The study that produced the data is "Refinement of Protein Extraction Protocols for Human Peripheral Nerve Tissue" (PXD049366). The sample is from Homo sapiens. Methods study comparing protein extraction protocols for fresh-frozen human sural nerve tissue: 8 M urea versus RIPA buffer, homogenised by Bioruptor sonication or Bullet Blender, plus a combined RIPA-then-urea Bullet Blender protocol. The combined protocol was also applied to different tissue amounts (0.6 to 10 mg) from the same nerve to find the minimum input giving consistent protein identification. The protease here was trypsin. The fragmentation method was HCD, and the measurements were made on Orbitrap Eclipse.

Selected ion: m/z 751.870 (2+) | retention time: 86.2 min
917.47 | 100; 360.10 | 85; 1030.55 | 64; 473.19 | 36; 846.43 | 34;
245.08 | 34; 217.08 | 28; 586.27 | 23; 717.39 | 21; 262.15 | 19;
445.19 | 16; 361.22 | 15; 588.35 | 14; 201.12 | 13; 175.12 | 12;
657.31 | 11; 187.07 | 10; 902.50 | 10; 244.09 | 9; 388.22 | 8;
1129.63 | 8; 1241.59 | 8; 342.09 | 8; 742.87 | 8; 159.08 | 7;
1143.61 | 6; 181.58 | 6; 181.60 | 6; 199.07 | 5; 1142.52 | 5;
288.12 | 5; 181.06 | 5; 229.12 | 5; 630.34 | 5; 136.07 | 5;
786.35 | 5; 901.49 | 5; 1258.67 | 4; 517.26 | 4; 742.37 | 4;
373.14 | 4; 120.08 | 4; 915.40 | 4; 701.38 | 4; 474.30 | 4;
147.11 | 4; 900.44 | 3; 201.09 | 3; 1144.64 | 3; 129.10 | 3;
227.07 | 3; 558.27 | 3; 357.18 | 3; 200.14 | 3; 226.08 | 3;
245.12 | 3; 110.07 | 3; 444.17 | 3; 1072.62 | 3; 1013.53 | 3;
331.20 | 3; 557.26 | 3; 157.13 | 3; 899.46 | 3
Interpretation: ESQLQEADLQVDK (low, 45%); or ESQQLEADLQVDK (very low, 30%)
These differ by one swap of neighbours.
Fragment assignments under the best match: {"129.10": "y1-H2O", "147.11": "y1", "199.07": "b2-H2O", "217.08": "b2", "357.18": "DLQ internal", "586.27": "b5", "717.39": "y6", "742.87": "prec-H2O^2+", "786.35": "b7", "899.46": "y8-H2O", "900.44": "y8-NH3", "917.47": "y8", "1142.52": "b10", "1241.59": "b11"}
Another precursor seems to contribute: DAGEGGLSLAIEGPSK [z=2] - b2 187.07, b3 244.09, y3 331.20, b4 373.14, y4 388.22, y5 517.26, y6 630.34, y7 701.38, y9 901.49